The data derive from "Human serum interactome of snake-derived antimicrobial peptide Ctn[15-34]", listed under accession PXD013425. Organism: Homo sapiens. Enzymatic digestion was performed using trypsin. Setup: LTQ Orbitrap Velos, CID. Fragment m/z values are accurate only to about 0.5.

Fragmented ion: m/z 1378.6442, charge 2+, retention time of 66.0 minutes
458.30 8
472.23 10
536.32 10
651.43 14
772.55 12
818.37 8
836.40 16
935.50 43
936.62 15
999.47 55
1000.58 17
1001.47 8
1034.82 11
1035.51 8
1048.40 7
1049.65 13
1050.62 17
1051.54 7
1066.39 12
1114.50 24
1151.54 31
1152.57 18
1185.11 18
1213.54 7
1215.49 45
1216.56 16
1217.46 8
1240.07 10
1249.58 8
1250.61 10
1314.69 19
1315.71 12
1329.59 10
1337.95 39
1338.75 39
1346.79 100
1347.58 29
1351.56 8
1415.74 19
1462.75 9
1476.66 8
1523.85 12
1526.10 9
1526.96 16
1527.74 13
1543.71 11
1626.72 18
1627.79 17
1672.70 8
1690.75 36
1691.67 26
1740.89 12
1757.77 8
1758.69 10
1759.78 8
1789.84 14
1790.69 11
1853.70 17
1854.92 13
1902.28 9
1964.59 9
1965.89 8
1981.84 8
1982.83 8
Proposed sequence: C[Carbamidomethyl]VESLVSQYFQTVTDYGKDLM[Oxidation]EK, probability 0.99
Theoretical neutral mass: 2755.2721 Da
Precursor mass error: +0.6 ppm
Intensity explained: 42%
Source protein: Apolipoprotein A-II (APOA2, P02652)
Species: Homo sapiens
Order taken from the database: C1-V2, E3-S7, G17-K18, L20-K23
Peak labels: {"b(4)-H2O": 458.30, "y(4)": 536.32, "y(5)": 651.43, "y(13)²⁺": 772.55, "y(7)-H2O": 818.37, "y(7)": 836.40, "y(8)": 999.47, "y(8) iso1": 1000.58, "b(9)-H2O": 1048.40, "b(9)": 1066.39, "y(9)": 1114.50, "b(10)": 1213.54, "y(10)": 1215.49, "y(10) iso1": 1216.56, "y(21)-H2O²⁺": 1240.07, "y(21)²⁺": 1249.58, "y(11)": 1314.69, "y(11) iso1": 1315.71, "y(12)": 1415.74, "y(13)": 1543.71, "y(14)-H2O": 1672.70, "y(14)": 1690.75, "y(14) iso1": 1691.67, "b(15)": 1757.77, "b(15) iso1": 1758.69, "y(15)": 1853.70, "y(16)": 1981.84, "y(16) iso1": 1982.83}